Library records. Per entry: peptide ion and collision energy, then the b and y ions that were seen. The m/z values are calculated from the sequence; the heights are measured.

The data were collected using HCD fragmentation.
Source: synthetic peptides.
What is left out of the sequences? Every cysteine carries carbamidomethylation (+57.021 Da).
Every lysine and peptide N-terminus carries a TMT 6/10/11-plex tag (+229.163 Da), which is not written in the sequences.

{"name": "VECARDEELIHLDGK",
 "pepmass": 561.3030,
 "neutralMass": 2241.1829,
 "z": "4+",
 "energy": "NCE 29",
 "masses": [331.2077,376.2757,399.7372,433.2972,480.7422,512.8213,527.9346,548.3242,565.6293,595.6436,603.9716,609.7847,661.4082,666.3268,699.3773,722.8688,791.3983,798.4671],
 "heights": [3,2,18,20,1,3,54,50,15,1,24,12,33,38,2,100,20,3],
 "ann": ["y4 2+","y1","y5 2+","y2","b6 2+","y7 2+","b11 3+","y3","b12 3+","y13 3+","b13 3+","b8 2+","y4","b9 2+","y10 2+","b10 2+","b11 2+","y5"]}

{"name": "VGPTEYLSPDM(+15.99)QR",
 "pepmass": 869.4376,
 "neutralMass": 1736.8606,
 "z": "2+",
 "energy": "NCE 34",
 "masses": [175.1190,303.1775,329.2386,386.2601,450.2129,483.3128,565.2399,584.3605,662.2927,713.4031,749.3246,862.4088,876.4664,989.5505,1025.4720,1076.5825,1288.6622,1352.6151,1409.6366],
 "heights": [32,15,100,41,35,1,2,8,7,32,7,15,28,25,4,27,33,3,8],
 "ann": ["y1","y2","b1","b2","y3","b3","y4","b4","y5","b5","y6","y7","b6","b7","y8","b8","b10","y11","y12"]}

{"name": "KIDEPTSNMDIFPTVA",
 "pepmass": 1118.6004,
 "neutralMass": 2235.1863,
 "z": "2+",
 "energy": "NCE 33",
 "masses": [189.1234,290.1711,387.2238,534.2922,587.4281,672.3822,700.5121,737.9024,795.4159,815.5391,851.9579,925.4921,944.5817,1142.6821,1343.7571,1589.8246,1702.9086,1849.9771],
 "heights": [2,1,14,5,4,8,2,5,100,13,28,11,6,1,1,5,2,1],
 "ann": ["y2","y3","y4","y5","b1","b8 2+","b2","b9 2+","b10 2+","b3","b11 2+","b12 2+","b4","b6","b8","b10","b11","b12"]}

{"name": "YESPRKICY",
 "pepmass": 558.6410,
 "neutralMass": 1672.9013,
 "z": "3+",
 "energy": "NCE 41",
 "masses": [182.0812,342.1118,393.2336,431.7346,455.1959,522.2761,533.3074,576.8235,609.3082,641.3448,706.3609,812.4538,862.4620,1152.6396],
 "heights": [12,29,53,15,4,100,16,41,85,34,6,22,30,5],
 "ann": ["y1","y2","b1","b5 2+","y3","b2","y6 2+","y7 2+","b3","y8 2+","b4","y4","b5","y7"]}

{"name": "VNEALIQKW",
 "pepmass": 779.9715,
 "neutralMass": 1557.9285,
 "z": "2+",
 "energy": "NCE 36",
 "masses": [329.2386,443.2816,562.3550,572.3242,643.3613,677.9266,690.4136,756.4453,803.4977,869.5294,916.5817,987.6189,997.5880,1116.6615,1230.7043],
 "heights": [43,21,46,54,71,50,61,100,43,68,25,29,32,11,39],
 "ann": ["b1","b2","y2","b3","b4","b8 2+","y3","b5","y4","b6","y5","y6","b7","y7","y8"]}

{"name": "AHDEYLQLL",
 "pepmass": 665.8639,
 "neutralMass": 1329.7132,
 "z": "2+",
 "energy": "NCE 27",
 "masses": [132.1019,245.1860,341.6715,373.2445,423.2032,479.7452,543.7745,553.2932,600.3165,682.3358,845.3991,958.4832,1086.5417],
 "heights": [2,8,4,4,28,23,100,2,19,4,6,11,6],
 "ann": ["y1","y2","b4 2+","y3","b5 2+","b6 2+","b7 2+","b3","b8 2+","b4","b5","b6","b7"]}

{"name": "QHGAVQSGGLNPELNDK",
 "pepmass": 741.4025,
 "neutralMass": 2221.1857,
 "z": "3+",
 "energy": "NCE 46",
 "masses": [248.1475,276.6582,303.1765,312.1768,358.2288,361.7110,376.2757,425.7403,469.2563,491.3027,495.2877,497.7670,526.2778,552.3091,605.3456,623.3463,718.4297,722.4147,847.4723,850.4733,937.5053,944.5250,994.5267,1051.5482],
 "heights": [35,100,1,89,49,23,63,15,4,20,29,4,6,44,32,78,22,39,7,8,1,12,2,5],
 "ann": ["b2 2+","b3 2+","y3 2+","b4 2+","b1","b5 2+","y1","b6 2+","b7 2+","y2","b2","b8 2+","b9 2+","b3","y3","b4","y4","b5","y5","b6","b7","y6","b8","b9"]}

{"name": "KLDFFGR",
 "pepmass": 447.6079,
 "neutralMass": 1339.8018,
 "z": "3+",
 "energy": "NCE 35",
 "masses": [175.1190,232.1404,294.2177,350.7597,379.2088,408.2732,481.8074,526.2772,555.3416,583.8524,641.3042,754.3882],
 "heights": [17,3,10,4,4,100,27,42,14,23,6,6],
 "ann": ["y1","y2","b1 2+","b2 2+","y3","b3 2+","b4 2+","y4","b5 2+","b6 2+","y5","y6"]}

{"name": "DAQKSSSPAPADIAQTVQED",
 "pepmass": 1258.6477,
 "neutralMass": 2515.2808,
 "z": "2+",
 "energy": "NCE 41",
 "masses": [134.0448,263.0874,345.1971,391.1460,416.2343,544.2928,714.3984,749.9169,807.4304,863.9724,899.4910,901.5507,963.5203,988.5828,1075.6147,1162.6469,1259.6996,1330.7367,1613.8535],
 "heights": [15,2,34,4,14,18,4,11,100,9,6,16,2,10,11,15,2,10,5],
 "ann": ["y1","y2","b1","y3","b2","b3","b10 2+","b11 2+","b12 2+","b13 2+","b14 2+","b4","b15 2+","b5","b6","b7","b8","b9","b12"]}